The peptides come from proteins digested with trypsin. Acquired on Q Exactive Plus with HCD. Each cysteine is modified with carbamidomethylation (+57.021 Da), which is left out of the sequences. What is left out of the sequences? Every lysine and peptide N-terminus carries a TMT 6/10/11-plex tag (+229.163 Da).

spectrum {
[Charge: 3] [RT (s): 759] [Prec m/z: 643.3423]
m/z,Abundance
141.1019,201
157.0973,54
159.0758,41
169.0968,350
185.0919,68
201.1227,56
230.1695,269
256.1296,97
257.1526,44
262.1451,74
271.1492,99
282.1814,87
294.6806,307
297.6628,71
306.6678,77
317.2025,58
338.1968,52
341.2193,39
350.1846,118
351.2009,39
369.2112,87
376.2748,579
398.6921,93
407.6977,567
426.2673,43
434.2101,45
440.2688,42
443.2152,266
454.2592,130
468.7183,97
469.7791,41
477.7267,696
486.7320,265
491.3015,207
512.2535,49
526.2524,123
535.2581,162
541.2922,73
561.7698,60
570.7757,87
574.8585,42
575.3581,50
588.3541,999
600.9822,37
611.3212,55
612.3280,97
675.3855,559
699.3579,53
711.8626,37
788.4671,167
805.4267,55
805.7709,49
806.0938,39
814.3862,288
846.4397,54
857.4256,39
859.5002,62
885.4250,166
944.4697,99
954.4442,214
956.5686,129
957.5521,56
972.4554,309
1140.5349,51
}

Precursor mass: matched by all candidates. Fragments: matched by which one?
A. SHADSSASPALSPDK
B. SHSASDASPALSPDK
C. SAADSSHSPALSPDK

Option B. Compare the matched b and y ions: 20 for A, 25 for B and 17 for C.

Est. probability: 0.99
Labelled peaks: internal-PA-CO (141.1019) | internal-SP-CO (157.0973) | internal-SA (159.0758) | internal-PA (169.0968) | internal-SP (185.0919) | internal-LS (201.1227) | tag ion (230.1695) | internal-ASP (256.1296) | b3-H2O++ (262.1451) | b3++ (271.1492) | internal-PAL (282.1814) | y3++ (294.6806) | b4-H2O++ (297.6628) | b4++ (306.6678) | b1 (317.2025) | y4++ (338.1968) | b5++ (350.1846) | internal-SPAL (369.2112) | y1 (376.2748) | b6-H2O++ (398.6921) | b6++ (407.6977) | a2 (426.2673) | b7-H2O++ (434.2101) | b7++ (443.2152) | b2 (454.2592) | y7-H2O++ (469.7791) | b8-H2O++ (477.7267) | b8++ (486.7320) | y2 (491.3015) | b9-H2O++ (526.2524) | b9++ (535.2581) | b3 (541.2922) | b10-H2O++ (561.7698) | b10++ (570.7757) | y3 (588.3541) | b4 (612.3280) | y4 (675.3855) | b5 (699.3579) | y5 (788.4671) | b6 (814.3862) | a7 (857.4256) | y6 (859.5002) | b7 (885.4250) | b8-H2O (954.4442) | b8 (972.4554) | b10 (1140.5349)